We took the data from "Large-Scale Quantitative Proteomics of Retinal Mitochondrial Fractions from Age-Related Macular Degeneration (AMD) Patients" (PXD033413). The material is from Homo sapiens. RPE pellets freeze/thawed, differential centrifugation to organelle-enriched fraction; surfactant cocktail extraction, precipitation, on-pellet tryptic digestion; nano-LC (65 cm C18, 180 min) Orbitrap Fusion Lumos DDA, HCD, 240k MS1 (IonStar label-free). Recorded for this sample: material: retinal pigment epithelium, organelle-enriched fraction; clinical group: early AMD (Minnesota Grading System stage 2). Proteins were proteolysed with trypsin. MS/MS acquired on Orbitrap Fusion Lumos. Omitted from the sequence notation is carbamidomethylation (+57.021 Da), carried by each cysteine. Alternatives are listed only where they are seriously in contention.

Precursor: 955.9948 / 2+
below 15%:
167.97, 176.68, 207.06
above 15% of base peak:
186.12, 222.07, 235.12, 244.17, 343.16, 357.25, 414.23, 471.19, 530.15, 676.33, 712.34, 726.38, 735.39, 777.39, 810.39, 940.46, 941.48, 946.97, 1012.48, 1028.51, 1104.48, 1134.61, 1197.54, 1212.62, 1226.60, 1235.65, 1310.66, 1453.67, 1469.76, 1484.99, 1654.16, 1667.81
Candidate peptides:
1) LDNVPHTPSSYIETLPK, probability 0.90
Theoretical neutral mass: 1909.9785 Da; Explained intensity: 57%; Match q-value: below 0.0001; Protein: Nucleosome assembly protein 1-like 4 (NAP1L4, Q99733); Protein positions: 45-61; Protein's organism: Homo sapiens; Observed mass: 1909.975 Da; Order not fixed by the main ion series: L1-N3, P5-H6, P8-E13, P16-K17
Fragment assignments:
244.17: y2
357.25: y3
1134.61: y10
1235.65: y11
1469.76: y13
735.39: y13++
343.16: b3
676.33: b6
777.39: b7
1453.67: b13
1667.81: b15
726.38: y13-H2O++
235.12: internal PH